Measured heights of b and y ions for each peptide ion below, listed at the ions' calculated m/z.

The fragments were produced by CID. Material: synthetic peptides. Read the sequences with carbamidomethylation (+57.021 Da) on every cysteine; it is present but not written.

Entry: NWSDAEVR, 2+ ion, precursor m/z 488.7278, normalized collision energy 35
175.119 16 y1+
274.187 108 y2+
295.151 1 y5++
301.130 367 b2+
338.667 1 y6++
388.162 35 b3+
403.230 33 y3+
431.706 90 y7++
474.267 50 y4+
503.188 15 b4+
574.226 10 b5+
589.294 140 y5+
676.326 999 y6+
703.268 20 b6+
802.337 13 b7+
862.405 5 y7+

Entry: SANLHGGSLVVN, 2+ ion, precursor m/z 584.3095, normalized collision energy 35
232.129 350 y2+
273.119 10 b3+
331.198 65 y3+
362.672 1 b8++
386.203 9 b4+
391.711 2 y8++
419.214 11 b9++
444.282 30 y4+
448.253 7 y9++
468.749 453 b10++
505.275 112 y10++
518.283 953 b11++
523.262 40 b5+
531.314 10 y5+
637.305 18 b7+
645.357 21 y7+
724.337 47 b8+
782.416 21 y8+
837.421 141 b9+
895.500 9 y9+
936.490 999 b10+
1009.543 10 y10+
1035.558 567 b11+

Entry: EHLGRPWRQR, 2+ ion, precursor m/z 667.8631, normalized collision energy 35
267.109 15 b2+
297.161 3 b5++
303.178 40 y2+
371.709 4 y5++
380.193 27 b3+
437.214 11 b4+
449.760 8 y6++
459.279 9 y3+
516.778 86 b8++
534.812 32 y8++
580.807 231 b9++
593.315 102 b5+
603.342 999 y9++
645.358 202 y4+
690.368 4 b6+
742.411 125 y5+
876.448 22 b7+
955.533 2 y7+
1032.549 51 b8+
1068.617 1 y8+
1160.607 88 b9+

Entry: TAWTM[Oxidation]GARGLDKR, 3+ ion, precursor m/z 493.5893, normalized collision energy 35
152.111 1 y2++
173.092 55 b2+
175.119 20 y1+
266.166 4 y4++
303.214 155 y2+
359.171 26 b3+
372.727 7 y6++
408.246 10 y7++
418.241 14 y3+
436.757 342 y8++
446.211 9 b8++
460.219 36 b4+
510.274 26 y9++
531.263 11 b10++
531.325 11 y4+
560.798 186 y10++
588.777 108 b11++
607.254 5 b5+
653.838 999 y11++
664.276 1 b6+
689.356 40 y12++
735.313 2 b7+
744.448 4 y6+
815.485 2 y7+
872.506 1 y8+
891.414 1 b8+
948.436 1 b9+
1061.520 1 b10+
1176.547 1 b11+

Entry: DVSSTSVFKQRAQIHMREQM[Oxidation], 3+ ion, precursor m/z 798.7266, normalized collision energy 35
290.131 2 y4++
294.112 13 y2+
302.135 57 b3+
389.167 19 b4+
423.154 6 y3+
424.181 27 y6++
476.243 7 b9++
480.723 22 y7++
490.214 27 b5+
540.272 29 b10++
577.246 45 b6+
579.255 69 y4+
580.271 31 y9++
618.323 61 b11++
658.322 183 y10++
676.315 57 b7+
710.296 150 y5+
717.870 88 b13++
722.351 330 y11++
774.412 79 b14++
786.398 435 y12++
823.383 29 b8+
842.942 115 b15++
847.355 130 y6+
859.932 692 y13++
908.462 58 b16++
909.467 285 y14++
951.478 20 b9+
952.983 456 y15++
960.439 89 y7+
986.513 47 b17++
1003.507 329 y16++
1047.023 334 y17++
1051.034 96 b18++
1079.537 28 b10+
1088.498 30 y8+
1090.539 999 y18++
1115.063 61 b19++
1159.535 32 y9+
1235.638 6 b11+
1306.675 6 b12+
1315.636 2 y10+
1443.694 2 y11+
1547.818 2 b14+

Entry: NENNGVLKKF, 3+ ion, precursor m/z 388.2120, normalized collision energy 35
147.594 1 y2++
166.086 52 y1+
211.642 35 y3++
244.093 95 b2+
268.184 1 y4++
294.181 28 y2+
403.250 142 y7++
422.276 11 y3+
435.227 6 b8++
460.272 999 y8++
472.179 4 b4+
499.275 37 b9++
524.793 185 y9++
535.360 71 y4+
628.269 7 b6+
634.429 3 y5+
691.450 5 y6+
741.353 1 b7+
805.493 1 y7+
869.448 1 b8+

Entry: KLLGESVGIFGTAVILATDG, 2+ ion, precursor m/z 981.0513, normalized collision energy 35
292.114 18 y3+
355.270 42 b3+
363.151 60 y4+
412.292 23 b4+
476.235 217 y5+
541.334 160 b5+
551.319 34 b11++
589.319 195 y6+
628.366 150 b6+
637.361 39 b13++
686.895 135 b14++
688.388 91 y7+
727.435 347 b7+
743.437 161 b15++
759.425 150 y8+
784.456 127 b8+
799.979 180 b16++
835.498 282 b17++
860.472 63 y9+
886.022 451 b18++
897.540 867 b9+
917.494 166 y10+
943.535 999 b19++
1044.609 431 b10+
1064.562 349 y11+
1101.630 99 b11+
1177.646 50 y12+
1202.678 181 b12+
1234.668 151 y13+
1273.715 229 b13+
1333.736 46 y14+
1372.783 586 b14+
1420.768 67 y15+
1485.868 771 b15+
1549.811 13 y16+
1598.952 307 b16+
1606.832 47 y17+
1669.989 65 b17+
1719.916 24 y18+
1833.000 6 y19+

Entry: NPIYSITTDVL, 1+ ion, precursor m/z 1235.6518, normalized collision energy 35
346.197 2 y3+
447.245 8 y4+
488.250 62 b4+
548.293 4 y5+
575.282 33 b5+
661.377 8 y6+
688.366 85 b6+
748.409 19 y7+
789.414 89 b7+
890.462 43 b8+
911.472 40 y8+
1005.489 545 b9+
1024.556 10 y9+
1104.557 999 b10+
1121.609 24 y10+

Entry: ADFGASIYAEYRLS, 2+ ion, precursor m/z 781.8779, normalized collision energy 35
219.134 6 y2+
334.140 15 b3+
375.235 145 y3+
391.161 32 b4+
451.224 7 y7++
462.198 129 b5+
538.298 270 y4+
549.230 71 b6+
551.282 33 y9++
586.801 16 y10++
615.312 27 y11++
662.314 223 b7+
667.341 233 y5+
672.815 999 b12++
688.846 132 y12++
729.357 571 b13++
738.378 347 y6+
746.359 67 y13++
825.378 154 b8+
896.415 114 b9+
901.441 725 y7+
1014.525 145 y8+
1025.457 141 b10+
1101.557 250 y9+
1172.595 37 y10+
1188.521 99 b11+
1229.616 57 y11+
1344.622 199 b12+
1376.684 1 y12+

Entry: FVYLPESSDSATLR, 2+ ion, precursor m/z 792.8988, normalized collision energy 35
247.144 39 b2+
288.203 4 y2+
389.251 12 y3+
410.207 246 b3+
460.288 6 y4+
483.230 1 y9++
523.292 144 b4+
531.757 164 y10++
547.320 18 y5+
588.299 56 y11++
620.344 6 b5+
662.347 22 y6+
669.830 69 y12++
719.365 3 y13++
749.379 46 y7+
749.387 46 b6+
836.411 47 y8+
836.419 47 b7+
923.451 9 b8+
965.453 19 y9+
1038.478 10 b9+
1062.506 999 y10+
1125.510 4 b10+
1175.590 72 y11+
1196.547 9 b11+
1297.595 3 b12+
1338.654 54 y12+
1410.679 4 b13+
1437.722 1 y13+